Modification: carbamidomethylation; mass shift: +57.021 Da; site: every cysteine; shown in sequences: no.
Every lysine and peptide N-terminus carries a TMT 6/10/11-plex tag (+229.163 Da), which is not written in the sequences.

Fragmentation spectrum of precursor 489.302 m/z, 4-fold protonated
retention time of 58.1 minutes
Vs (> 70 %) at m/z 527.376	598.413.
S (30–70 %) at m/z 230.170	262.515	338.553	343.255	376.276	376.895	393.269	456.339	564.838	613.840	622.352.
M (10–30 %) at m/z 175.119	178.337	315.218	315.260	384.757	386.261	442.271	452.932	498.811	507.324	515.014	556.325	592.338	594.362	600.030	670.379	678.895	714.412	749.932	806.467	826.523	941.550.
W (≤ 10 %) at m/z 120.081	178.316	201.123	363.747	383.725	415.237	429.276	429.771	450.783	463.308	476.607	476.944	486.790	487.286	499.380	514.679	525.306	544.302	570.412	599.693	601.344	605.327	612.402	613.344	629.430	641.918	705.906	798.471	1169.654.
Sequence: LLAAIDDIDRPKR
Probability: 99%
Next best: none in contention
PTMs: only the fixed ones
Formula: C81[13C]8H154N22[15N]2O24
Calculated monoisotopic mass: 1953.1777 Da
Intensity explained: 80%
Bond coverage: 11 of 12
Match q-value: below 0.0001
Taxon: Homo sapiens
Neutral mass: 1953.179 Da
Fragment assignments: 598.413 = b4; 527.376 = b3; 622.352 = y8^2; 456.339 = b2; 262.515 = y4^3; 230.170 = whole tag; 613.840 = y8-NH3^2; 338.553 = y6^3; 393.269 = y4^2; 343.255 = b1; 376.895 = y7^3; 564.838 = y7^2; 507.324 = y6^2; 556.325 = y7-NH3^2; 175.119 = y1; 678.895 = y9^2; 714.412 = y10^2; 315.218 = y3^2; 384.757 = y4-NH3^2; 941.550 = b7; 498.811 = y6-NH3^2; 442.271 = y5-NH3^2; 826.523 = b6; 315.260 = a1; 749.932 = y11^2; 806.467 = y12^2; 670.379 = y9-NH3^2; 452.932 = y9^3; 415.237 = y8^3; 613.344 = y8-H2O^2; 705.906 = y10-NH3^2; 476.944 = y10^3 iso1; 1169.654 = b9; 499.380 = a3; 629.430 = y3; 450.783 = y5^2; 612.402 = y3-NH3; 476.607 = y10^3

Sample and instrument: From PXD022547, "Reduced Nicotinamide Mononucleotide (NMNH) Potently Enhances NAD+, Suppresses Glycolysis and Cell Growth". The sample was prepared from Homo sapiens. Recorded for this sample: material: cultured cells. The proteins were cleaved with trypsin. Run on Orbitrap Fusion Lumos, fragmented with HCD.